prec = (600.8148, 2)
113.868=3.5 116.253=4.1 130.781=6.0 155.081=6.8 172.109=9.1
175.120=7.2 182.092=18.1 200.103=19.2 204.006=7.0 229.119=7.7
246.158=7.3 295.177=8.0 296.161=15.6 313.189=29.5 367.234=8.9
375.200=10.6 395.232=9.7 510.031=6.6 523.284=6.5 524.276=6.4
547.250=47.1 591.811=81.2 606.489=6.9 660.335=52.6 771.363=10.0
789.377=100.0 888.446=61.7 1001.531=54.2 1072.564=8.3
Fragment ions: 175.12: y_1+; 246.16: y_2+; 375.20: y_3+; 547.25: y_5+; 660.34: y_6+; 789.38: y_7+; 888.45: y_8+; 1001.53: y_9+; 1072.56: y_10+; 200.10: b_2+; 313.19: b_3+; 771.36: y_7-H2O+; 182.09: b_2-H2O+; 295.18: b_3-H2O+; 296.16: b_3-NH3+; 395.23: b_4-NH3+; 524.28: b_5-NH3+; 172.11: a_2+; 591.81: precursor-H2O++; 229.12: int. VE
Match: QALVELGDEAR [confident, 99%]
Chemical formula: C50H85N15O19
Monoisotopic mass: 1199.6146 Da
Error: +0.4 ppm
Intensity explained: 91%
Backbone bonds with an ion: 9 of 10
Taxon: Ferrimicrobium acidiphilum
Stretches of unproven order: G7-D8

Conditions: The sample derives from Ferrimicrobium acidiphilum DSM 19497. Sample conditions: strain: DSM 19497; material: cells. Proteins were digested with trypsin. MS/MS on Orbitrap Fusion, fragmentation by HCD.